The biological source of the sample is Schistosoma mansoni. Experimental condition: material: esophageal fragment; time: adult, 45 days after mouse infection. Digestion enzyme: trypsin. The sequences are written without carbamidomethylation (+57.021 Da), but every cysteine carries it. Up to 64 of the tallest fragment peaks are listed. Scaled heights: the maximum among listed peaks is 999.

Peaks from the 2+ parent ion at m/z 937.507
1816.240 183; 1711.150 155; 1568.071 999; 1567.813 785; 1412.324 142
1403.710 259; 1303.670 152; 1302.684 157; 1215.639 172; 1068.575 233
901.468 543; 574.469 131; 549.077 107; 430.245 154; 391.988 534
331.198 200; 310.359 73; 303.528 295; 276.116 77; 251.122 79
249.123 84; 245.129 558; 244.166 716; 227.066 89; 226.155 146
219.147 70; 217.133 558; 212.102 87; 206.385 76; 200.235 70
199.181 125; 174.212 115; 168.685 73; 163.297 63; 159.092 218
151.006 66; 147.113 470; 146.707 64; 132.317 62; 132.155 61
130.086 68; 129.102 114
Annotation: 129.102 is y1-H2O, 130.086 is y1-NH3, 147.113 is y1, 199.181 is a2, 226.155 is y2-H2O, 244.166 is y2, 331.198 is y3, 1068.575 is y9, 1215.639 is y10, 1302.684 is y11, 1403.710 is y12
Interpretation: LLPFTSFFNTLYVSPK, 90%
Modified residues: none; Chemical formula: C93H136N18O23; Calculated monoisotopic mass: 1873.0026 Da; Explained intensity: 28%; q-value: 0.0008; Precursor neutral mass: 1872.999 Da; Stretches of unproven order: L1-F4, F8-V13